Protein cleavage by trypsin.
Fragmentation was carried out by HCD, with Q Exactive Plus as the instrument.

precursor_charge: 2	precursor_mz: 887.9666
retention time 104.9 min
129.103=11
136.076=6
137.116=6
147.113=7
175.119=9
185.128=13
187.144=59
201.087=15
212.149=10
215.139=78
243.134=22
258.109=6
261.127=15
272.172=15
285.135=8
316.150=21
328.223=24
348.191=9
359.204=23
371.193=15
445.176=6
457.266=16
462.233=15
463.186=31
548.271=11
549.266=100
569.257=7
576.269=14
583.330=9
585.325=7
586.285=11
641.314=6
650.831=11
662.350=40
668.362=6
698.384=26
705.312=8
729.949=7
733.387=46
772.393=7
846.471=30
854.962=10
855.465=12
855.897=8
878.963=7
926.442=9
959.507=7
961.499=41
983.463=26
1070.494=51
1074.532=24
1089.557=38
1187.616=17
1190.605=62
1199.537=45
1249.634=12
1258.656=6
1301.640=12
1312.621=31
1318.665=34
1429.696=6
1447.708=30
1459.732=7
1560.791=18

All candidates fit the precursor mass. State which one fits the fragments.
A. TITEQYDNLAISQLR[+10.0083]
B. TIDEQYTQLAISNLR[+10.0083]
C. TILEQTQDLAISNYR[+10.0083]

Option C: TILEQTQDLAISNYR[+10.0083]. Matches among the b and y ions: 4 for A, 3 for B and 17 for C.

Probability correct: 0.99
Fragment assignments: 136.076 is imm(Y), 185.128 is y1, 187.144 is a2, 215.139 is b2, 243.134 is internal-LE, 258.109 is internal-EQ, 328.223 is b3, 348.191 is y2, 371.193 is internal-LEQ, 457.266 is b4, 462.233 is y3, 549.266 is y4, 585.325 is b5, 650.831 is y11-H2O 2+, 662.350 is y5, 668.362 is b6-H2O, 733.387 is y6, 772.393 is y13-NH3 2+, 846.471 is y7, 878.963 is p-H2O 2+, 961.499 is y8, 1089.557 is y9, 1190.605 is y10, 1301.640 is y11-NH3, 1318.665 is y11, 1429.696 is y12-H2O, 1447.708 is y12, 1560.791 is y13